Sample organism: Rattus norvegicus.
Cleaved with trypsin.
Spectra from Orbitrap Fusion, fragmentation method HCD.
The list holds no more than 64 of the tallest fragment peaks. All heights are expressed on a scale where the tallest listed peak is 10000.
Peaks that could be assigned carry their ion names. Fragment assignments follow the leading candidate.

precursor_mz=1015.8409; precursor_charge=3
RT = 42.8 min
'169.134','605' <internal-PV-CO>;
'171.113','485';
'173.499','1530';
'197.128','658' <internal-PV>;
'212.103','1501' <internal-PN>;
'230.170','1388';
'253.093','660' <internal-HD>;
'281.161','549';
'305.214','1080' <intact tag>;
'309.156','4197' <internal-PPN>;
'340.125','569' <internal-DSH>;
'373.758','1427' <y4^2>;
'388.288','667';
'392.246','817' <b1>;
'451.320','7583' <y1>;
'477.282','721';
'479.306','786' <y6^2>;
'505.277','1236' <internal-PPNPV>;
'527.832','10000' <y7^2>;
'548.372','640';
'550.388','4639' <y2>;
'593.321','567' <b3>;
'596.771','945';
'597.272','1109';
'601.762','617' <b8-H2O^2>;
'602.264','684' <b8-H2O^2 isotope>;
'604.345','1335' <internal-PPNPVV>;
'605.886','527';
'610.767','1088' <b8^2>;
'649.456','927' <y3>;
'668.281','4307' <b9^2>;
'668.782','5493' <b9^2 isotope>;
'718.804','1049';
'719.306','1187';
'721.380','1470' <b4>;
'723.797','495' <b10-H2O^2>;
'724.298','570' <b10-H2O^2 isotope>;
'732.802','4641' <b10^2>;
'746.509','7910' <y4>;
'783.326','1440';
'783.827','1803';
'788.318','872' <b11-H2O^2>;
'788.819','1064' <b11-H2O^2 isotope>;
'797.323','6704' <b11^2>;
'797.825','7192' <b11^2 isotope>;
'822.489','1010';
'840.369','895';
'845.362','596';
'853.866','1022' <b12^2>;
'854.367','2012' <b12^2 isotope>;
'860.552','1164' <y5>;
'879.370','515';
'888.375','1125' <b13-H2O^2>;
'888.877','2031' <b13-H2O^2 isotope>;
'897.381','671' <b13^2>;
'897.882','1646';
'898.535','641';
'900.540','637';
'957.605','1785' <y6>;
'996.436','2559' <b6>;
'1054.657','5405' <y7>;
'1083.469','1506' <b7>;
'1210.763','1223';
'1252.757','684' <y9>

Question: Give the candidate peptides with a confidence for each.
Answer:
#1 (tmtpro)-SNSQC(cam)DSHDEEISPTPPNPVVK(tmtpro) - 99%

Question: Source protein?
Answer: cAMP-dependent protein kinase type I-beta regulatory subunit (Prkar1b, P81377), residues 71 to 92; it is shared, with other genes numbering 1.